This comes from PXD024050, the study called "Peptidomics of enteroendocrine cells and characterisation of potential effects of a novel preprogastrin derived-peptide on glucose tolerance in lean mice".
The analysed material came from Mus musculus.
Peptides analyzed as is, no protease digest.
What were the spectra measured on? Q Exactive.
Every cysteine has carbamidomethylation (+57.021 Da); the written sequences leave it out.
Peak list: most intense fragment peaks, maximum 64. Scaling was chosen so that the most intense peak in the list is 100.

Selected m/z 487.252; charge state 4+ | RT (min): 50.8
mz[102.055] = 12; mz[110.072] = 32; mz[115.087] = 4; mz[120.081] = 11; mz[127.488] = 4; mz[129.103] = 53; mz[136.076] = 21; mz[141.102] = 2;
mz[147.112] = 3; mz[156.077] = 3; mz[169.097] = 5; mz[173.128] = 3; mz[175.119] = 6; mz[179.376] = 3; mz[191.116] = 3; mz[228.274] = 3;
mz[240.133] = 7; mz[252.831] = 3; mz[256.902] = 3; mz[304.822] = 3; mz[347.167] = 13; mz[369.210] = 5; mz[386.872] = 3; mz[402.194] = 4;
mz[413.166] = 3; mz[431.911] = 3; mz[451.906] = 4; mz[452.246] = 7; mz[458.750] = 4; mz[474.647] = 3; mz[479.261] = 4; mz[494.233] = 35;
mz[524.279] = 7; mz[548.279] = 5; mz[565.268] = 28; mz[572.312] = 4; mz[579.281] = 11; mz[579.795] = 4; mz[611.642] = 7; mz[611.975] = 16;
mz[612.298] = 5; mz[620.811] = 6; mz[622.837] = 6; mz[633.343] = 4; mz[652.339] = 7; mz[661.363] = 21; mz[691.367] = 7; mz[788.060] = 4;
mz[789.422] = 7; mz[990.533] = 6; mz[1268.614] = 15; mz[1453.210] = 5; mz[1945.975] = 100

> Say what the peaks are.
1945.975 (prec); 494.233 (y4); 110.072 (imm H); 565.268 (y5); 661.363 (b5); 136.076 (imm Y); 1268.614 (y11-NH3); 347.167 (y3); 102.055 (imm E); 120.081 (imm F); 579.281 (y10++); 789.422 (b6); 691.367 (b11++); 611.642 (y15+++); 622.837 (b10++); 548.279 (internal-YRID); 572.312 (b9++); 402.194 (y7++)

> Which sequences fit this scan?
LYRIDQPKETHAFGRD
Confidence: confident, 99%
Close rivals: n/a

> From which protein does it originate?
Ester hydrolase C11orf54 homolog (Q91V76), residues 300 to 315 (other genes whose proteins hold it: 1).

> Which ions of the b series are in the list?
b5, b6, b9, b10 and b11.

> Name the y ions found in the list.
y3, y4, y5, y7, y10 and y15.

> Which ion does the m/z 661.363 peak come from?
Peak m/z 661.363 -> b5: the first 5 residues (LYRID), charge 1+.